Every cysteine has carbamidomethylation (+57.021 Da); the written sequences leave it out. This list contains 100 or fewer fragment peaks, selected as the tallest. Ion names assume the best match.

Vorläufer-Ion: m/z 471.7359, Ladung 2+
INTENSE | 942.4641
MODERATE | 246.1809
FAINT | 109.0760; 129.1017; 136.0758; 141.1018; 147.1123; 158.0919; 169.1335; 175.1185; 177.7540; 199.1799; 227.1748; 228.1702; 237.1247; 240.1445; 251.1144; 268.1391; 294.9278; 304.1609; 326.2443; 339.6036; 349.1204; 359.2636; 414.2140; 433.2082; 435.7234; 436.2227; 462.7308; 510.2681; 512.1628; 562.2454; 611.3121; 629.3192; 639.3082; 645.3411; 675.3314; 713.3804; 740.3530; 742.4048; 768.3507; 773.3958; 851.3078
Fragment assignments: {"175.1185": "y1 +R", "304.1609": "y2 +E", "562.2454": "y4 +EE", "675.3314": "y5 +I", "268.1391": "b2 +[Gln->pyro-Glu]-QR", "510.2681": "b4 +IE", "639.3082": "b5 +E", "768.3507": "b6 +E", "158.0919": "y1-NH3", "251.1144": "b2-NH3", "240.1445": "a2", "611.3121": "a5", "740.3530": "a6", "462.7308": "parent-H2O++", "942.4641": "parent"}
Candidates, best first:
* [Gln->pyro-Glu]-QRIEEER (98%)
Mods: cyclisation to pyroglutamate on the N-terminus; Calculated monoisotopic mass: 941.4567 Da; Error: +0.6 ppm; Matched intensity: 61%; Order taken from the database: Q1-R2

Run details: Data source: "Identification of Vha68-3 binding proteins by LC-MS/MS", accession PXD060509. The sample was taken from Drosophila melanogaster. The sample was digested using trypsin. MS/MS acquired on Orbitrap Fusion Lumos. Processing: isotope clusters collapsed and converted to charge 1; other peaks left as measured.